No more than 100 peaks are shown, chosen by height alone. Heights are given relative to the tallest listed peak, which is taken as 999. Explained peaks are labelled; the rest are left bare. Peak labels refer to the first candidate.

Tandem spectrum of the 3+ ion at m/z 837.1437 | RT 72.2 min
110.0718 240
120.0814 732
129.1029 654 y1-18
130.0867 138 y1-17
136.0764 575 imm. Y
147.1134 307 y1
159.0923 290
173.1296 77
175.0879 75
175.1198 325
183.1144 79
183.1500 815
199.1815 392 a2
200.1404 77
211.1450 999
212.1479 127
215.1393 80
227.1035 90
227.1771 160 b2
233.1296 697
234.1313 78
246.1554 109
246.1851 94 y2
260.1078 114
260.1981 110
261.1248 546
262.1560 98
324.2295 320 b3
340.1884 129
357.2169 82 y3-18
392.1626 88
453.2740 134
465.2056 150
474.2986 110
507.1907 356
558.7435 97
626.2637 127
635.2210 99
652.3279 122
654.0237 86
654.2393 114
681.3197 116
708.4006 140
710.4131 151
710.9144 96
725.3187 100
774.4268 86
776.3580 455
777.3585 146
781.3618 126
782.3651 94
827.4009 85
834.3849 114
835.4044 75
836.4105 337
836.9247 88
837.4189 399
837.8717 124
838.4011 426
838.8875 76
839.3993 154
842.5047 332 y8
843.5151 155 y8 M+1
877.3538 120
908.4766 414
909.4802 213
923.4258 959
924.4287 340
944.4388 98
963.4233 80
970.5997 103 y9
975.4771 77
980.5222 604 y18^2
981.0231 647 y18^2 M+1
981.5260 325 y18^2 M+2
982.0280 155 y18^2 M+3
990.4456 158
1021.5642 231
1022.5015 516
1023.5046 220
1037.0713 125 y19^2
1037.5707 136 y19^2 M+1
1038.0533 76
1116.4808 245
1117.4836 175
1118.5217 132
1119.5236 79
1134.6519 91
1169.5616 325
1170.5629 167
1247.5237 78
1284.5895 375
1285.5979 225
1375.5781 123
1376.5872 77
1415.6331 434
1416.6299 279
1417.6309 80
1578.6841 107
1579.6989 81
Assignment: IIPILPGDYSDLELKPTGVLEVK
Confidence: 0.90
Alternative assignments: nothing close
Modified residues: none
Formula: C117H193N25O35
Mass error: +0.1 ppm
Explained intensity: 23%
Backbone bonds with an ion: 8 of 22
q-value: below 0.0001
Neutral mass: 2508.409 Da
Stretches of unproven order: P6-L14, P16-E21
Probably mixed in: MVHNGIEYGDMQLIAEAYDVLK/3 at m/z 837.07, with y2 260.1981, y4 474.2986, b6 652.3279, y6 708.4006, y8 908.4766, b8 944.4388, y9 1021.5642, b10 1116.4808, y10 1134.6519, b11 1247.5237, b12 1375.5781

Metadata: Digestion enzyme: trypsin. Dissociation method: HCD.